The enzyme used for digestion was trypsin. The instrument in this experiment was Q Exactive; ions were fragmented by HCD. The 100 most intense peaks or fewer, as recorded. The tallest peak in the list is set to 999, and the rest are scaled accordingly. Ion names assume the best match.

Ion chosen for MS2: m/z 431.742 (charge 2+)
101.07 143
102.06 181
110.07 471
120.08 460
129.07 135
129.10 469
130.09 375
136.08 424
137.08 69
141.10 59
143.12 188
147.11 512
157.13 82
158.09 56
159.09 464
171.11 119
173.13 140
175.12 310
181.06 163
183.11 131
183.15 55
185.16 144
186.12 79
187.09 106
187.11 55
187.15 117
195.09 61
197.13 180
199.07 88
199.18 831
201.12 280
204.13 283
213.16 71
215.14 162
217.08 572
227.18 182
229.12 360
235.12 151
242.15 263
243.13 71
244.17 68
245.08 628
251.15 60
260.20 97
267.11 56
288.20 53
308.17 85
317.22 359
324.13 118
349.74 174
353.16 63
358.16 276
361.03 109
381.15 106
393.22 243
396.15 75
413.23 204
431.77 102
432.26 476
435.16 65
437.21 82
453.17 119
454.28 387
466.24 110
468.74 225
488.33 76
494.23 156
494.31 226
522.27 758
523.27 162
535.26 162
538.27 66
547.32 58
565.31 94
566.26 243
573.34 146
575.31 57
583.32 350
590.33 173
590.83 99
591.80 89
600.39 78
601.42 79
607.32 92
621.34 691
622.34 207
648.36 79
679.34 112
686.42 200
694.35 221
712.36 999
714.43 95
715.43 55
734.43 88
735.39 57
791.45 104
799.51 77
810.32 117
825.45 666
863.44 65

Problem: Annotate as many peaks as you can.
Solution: 175.12: y1 +R | 393.22: y3 +FA | 522.27: y4 +E | 621.34: y5 +V | 734.43: y6 +L | 791.45: y7 +G | 129.07: b2 +AG | 242.15: b3 +L | 158.09: y1-NH3 | 101.07: a2 | 102.06: imm. E | 120.08: imm. F | 523.27: y4 isotope | 622.34: y5 isotope

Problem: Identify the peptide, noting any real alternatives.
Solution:
1. AGLVEFAR (0.99)
Likely also present: ILDEIEEHGIK [z=3] - 147.11: y1 | 227.18: b2 | 260.20: y2 | 317.22: y3 | 454.28: y4 | 583.32: y5 | 712.36: y6 | 825.45: y7